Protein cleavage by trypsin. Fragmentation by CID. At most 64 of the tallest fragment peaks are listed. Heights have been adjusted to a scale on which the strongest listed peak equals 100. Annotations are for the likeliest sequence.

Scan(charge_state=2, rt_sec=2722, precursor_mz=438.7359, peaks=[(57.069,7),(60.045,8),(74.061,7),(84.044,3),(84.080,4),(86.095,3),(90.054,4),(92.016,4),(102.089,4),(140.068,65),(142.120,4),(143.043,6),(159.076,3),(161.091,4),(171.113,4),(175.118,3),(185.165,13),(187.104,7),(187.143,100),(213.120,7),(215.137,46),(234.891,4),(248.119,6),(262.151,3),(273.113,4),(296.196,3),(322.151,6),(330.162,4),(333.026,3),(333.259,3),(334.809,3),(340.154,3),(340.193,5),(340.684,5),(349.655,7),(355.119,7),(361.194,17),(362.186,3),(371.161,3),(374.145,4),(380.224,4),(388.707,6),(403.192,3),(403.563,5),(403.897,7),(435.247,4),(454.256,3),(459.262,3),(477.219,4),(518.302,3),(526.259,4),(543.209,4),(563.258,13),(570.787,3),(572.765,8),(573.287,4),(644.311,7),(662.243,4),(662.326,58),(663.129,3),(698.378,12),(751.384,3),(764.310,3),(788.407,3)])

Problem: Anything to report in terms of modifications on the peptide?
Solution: None to report.

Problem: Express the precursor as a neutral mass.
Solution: Subtract 1.00728 from the m/z and multiply the result by 2: 875.457 Da.

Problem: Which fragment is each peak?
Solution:
m/z 60.045: S immonium
m/z 74.061: a1
m/z 86.095: L/I immonium
m/z 175.118: y1
m/z 187.143: a2
m/z 215.137: b2
m/z 296.196: b3-H2O
m/z 361.194: y2
m/z 563.258: y4
m/z 644.311: y5-H2O
m/z 662.326: y5

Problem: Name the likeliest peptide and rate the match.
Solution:
- TLVSDWR, good, 85%

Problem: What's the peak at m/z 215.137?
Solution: The peak at m/z 215.137 comes from b2, that is, the first 2 residues (TL), charge 1+.

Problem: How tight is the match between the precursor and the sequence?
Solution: Calc. m/z 438.7323, error +8.1 ppm.

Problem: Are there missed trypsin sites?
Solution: No.

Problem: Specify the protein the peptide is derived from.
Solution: DUF7847 domain-containing protein (HFX_2200, I3R6M9), residues 100 to 106.